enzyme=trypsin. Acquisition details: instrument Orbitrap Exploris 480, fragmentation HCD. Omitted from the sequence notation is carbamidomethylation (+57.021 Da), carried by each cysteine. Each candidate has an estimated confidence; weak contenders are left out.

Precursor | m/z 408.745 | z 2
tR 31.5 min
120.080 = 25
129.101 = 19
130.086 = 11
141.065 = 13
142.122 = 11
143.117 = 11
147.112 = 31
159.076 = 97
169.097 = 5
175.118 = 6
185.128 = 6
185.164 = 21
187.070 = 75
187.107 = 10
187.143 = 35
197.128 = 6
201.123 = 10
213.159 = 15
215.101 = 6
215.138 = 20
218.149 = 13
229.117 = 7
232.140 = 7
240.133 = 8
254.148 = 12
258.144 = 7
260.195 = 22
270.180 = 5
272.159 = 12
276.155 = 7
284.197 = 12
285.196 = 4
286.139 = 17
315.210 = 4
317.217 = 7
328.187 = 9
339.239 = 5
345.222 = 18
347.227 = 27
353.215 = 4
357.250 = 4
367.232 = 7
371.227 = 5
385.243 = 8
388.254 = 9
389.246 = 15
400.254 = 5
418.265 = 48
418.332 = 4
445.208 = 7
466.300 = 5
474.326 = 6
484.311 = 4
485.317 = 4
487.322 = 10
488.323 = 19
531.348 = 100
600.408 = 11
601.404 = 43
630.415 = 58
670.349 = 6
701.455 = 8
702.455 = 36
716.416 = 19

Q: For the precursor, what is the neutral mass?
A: 815.475 Da, obtained as 2 × (m/z − 1.00728).

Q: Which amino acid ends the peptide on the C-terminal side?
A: Lysine, K.

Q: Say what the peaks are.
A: 147.112 y(1) +K, 260.195 y(2) +L, 347.227 y(3) +S, 418.265 y(4) +A, 531.348 y(5) +L, 630.415 y(6) +V, 701.455 y(7) +A, 187.070 b(2) +DA, 286.139 b(3) +V, 129.101 y(1)-H2O, 130.086 y(1)-NH3, 400.254 y(4)-H2O, 201.123 y(4)-NH3++, 159.076 a(2), 258.144 a(3), 185.128 internal LA, 185.164 internal VL-CO, 213.159 internal VL, 254.148 internal LAS-H2O, 272.159 internal LAS, 284.197 internal AVL, 371.227 internal VLAS, 385.243 internal LASL

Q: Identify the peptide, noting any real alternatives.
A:
1. DAVLASLK, probability 99%

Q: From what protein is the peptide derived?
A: alanine transaminase (C32F10.8, O01685), residues 388 to 395.

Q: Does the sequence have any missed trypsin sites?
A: No missed cleavages.

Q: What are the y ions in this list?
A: y1, y2, y3, y4, y5, y6 and y7.

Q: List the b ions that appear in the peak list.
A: b2 and b3.